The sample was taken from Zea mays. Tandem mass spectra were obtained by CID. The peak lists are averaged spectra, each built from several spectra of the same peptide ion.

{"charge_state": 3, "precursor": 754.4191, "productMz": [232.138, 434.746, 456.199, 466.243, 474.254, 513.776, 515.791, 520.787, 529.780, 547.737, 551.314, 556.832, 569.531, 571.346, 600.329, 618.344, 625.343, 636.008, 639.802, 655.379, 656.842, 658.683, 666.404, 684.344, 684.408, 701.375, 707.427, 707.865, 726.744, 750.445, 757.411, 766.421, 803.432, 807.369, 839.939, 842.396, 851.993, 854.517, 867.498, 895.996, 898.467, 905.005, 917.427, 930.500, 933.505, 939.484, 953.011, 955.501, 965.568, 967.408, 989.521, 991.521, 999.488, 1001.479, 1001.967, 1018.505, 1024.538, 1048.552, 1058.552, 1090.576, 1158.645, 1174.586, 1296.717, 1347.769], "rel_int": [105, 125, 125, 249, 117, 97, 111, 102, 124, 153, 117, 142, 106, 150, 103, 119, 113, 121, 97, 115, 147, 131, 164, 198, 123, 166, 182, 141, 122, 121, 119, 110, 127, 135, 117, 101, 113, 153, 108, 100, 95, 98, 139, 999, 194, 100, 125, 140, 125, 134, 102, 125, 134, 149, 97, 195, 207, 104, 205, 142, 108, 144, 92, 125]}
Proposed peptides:
1) VALSSLIYWGIQPTETELLK | strong, 90%
Modified residues: none | Chemical formula: C106H169N23O31 | Calculated monoisotopic mass: 2260.2355 Da | Matched intensity: 26% | Bonds covered: 7 of 19 | Residues the ladder does not order: V1-L3, S4-L6, W9-G10, P13-K20
Fragment matches:
y8: 930.500
y9 +Q: 1058.552
y9++: 529.780
y12++ +WGI: 707.865
y17++: 989.521
b6: 571.346
b7 +I: 684.408
b10 +YWG: 1090.576
y9-H2O++: 520.787
b7-H2O: 666.404
int QPTE: 456.199